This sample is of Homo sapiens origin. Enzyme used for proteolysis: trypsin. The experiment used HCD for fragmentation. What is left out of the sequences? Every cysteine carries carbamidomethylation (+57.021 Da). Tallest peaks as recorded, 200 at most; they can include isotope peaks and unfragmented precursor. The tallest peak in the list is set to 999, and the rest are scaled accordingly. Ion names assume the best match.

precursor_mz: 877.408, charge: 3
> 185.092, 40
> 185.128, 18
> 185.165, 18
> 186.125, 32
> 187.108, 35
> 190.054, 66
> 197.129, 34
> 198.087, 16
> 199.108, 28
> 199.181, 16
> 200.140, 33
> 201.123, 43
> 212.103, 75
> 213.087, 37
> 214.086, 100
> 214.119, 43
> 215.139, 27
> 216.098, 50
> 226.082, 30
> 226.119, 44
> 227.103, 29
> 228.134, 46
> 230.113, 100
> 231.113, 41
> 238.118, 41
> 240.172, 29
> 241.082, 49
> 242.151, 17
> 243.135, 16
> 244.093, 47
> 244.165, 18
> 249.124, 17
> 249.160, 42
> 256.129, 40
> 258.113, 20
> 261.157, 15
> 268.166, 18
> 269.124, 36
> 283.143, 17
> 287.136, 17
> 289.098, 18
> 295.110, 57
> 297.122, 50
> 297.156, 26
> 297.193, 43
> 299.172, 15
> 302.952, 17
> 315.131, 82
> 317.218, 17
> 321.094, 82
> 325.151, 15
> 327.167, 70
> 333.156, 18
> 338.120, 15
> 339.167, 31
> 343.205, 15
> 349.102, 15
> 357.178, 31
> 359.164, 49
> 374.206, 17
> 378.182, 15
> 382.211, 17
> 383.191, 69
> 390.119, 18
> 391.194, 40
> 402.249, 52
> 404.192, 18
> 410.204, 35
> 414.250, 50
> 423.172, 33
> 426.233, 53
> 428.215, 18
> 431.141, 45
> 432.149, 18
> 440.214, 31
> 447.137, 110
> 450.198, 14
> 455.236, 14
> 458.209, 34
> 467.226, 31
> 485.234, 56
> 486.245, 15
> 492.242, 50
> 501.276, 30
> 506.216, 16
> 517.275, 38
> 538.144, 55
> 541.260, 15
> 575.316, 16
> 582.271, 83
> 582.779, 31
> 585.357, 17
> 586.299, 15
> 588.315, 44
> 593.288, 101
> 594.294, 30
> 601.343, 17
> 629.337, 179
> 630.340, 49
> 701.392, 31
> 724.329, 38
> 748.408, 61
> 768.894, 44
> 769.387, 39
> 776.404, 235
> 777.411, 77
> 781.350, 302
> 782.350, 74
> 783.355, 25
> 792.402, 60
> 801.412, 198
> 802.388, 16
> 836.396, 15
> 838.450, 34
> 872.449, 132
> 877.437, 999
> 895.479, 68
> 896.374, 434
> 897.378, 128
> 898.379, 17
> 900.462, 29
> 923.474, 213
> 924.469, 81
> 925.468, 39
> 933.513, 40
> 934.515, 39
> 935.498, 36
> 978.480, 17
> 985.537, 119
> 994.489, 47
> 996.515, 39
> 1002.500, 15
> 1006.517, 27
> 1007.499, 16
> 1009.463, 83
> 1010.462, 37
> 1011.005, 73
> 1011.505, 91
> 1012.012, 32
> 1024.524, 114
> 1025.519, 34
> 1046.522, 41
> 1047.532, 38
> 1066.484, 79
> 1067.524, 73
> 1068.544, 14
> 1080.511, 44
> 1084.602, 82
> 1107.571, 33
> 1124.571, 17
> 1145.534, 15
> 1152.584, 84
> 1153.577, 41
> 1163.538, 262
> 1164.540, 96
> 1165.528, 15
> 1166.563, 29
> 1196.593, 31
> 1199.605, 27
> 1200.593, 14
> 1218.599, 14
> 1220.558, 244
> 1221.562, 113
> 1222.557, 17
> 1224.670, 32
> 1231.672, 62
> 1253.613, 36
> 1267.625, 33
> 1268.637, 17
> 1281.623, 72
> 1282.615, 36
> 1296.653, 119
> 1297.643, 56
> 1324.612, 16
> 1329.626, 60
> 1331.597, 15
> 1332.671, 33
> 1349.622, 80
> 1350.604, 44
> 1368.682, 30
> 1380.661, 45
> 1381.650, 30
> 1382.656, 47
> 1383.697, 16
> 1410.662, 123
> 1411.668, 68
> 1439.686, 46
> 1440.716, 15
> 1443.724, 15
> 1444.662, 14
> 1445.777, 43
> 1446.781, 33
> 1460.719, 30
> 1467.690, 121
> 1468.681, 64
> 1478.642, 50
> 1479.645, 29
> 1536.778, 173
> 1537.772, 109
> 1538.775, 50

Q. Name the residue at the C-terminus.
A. It is arginine (R).

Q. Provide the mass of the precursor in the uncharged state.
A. 2629.202 Da = 3 × (m/z − 1.00728).

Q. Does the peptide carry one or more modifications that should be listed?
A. No.

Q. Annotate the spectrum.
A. y3 +SER (391.194); y4 +T (492.242); y5 +T (593.288); y6 +M (724.329); y7 +G (781.350); y8 +D (896.374); y9 +I (1009.463); y10 +G (1066.484); y11 +P (1163.538); y11^2 (582.271); y12 +G (1220.558); y14 +EE (1478.642); b3 +RSV (343.205); b4 +A (414.250); b5 +S (501.276); b6 +Q (629.337); b7 +F (776.404); b8 +F (923.474); b9 +T (1024.524); b10 +Q (1152.584); b11 +E (1281.623); b12 +E (1410.662); b13 +G (1467.690); y2-NH3 (287.136); y11-H2O (1145.534); y13-H2O (1331.597); b9-H2O (1006.517); b9-NH3 (1007.499); a6 (601.343); a7 (748.408); a8 (895.479); a13 (1439.686); int(SV) (187.108); int(SQ-H2O) (198.087); int(GPG) (212.103); int(SQ) (216.098); int(TQ) (230.113); int(FT-H2O) (231.113); int(FT) (249.124); int(PGI) (268.166); int(PGID) (383.191); int(PGIDG) (440.214); y5+i (594.294); b6+i (630.340); b7+i (777.411); y7+i (782.350); y7+2i (783.355); y8+i (897.378); y8+2i (898.379); b8+i (924.469); b8+2i (925.468); y9+i (1010.462); y11+i (1164.540); y12+i (1221.562); y12+2i (1222.557); b11+i (1282.615); b12+i (1411.668); y14+i (1479.645)

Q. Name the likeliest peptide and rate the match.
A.
1) RSVASQFFTQEEGPGIDGMTTSER | near certain, 99%

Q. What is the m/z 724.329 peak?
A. m/z 724.329, ion y6, the last 6 residues (MTTSER), charge 1+.